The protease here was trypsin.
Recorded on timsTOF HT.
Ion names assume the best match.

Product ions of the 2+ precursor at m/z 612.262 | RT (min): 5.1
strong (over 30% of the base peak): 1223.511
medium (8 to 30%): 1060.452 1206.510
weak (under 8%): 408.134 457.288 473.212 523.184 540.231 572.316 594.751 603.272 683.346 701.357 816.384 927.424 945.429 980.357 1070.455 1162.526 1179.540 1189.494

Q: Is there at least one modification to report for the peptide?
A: No modifications to list.

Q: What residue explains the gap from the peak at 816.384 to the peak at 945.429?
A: With a residue mass of 129.043, glutamate (E) matches the gap of 129.045.

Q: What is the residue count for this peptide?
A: The peptide is 10 residues long.

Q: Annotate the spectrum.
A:
* 457.288 = y4
* 572.316 = y5 +D
* 701.357 = y6 +E
* 816.384 = y7 +D
* 945.429 = y8 +E
* 473.212 = y8 2+
* 1060.452 = y9 +D
* 980.357 = b8
* 683.346 = y6-H2O
* 927.424 = y8-H2O
* 1223.511 = precursor

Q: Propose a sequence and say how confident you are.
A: YDEDEDGRPK - near certain, 99%

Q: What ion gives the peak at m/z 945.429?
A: Peak at m/z 945.429, assigned y8: the last 8 residues (EDEDGRPK), charge 1+.

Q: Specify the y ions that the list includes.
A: y4, y5, y6, y7, y8 and y9.

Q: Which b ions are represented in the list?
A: b8.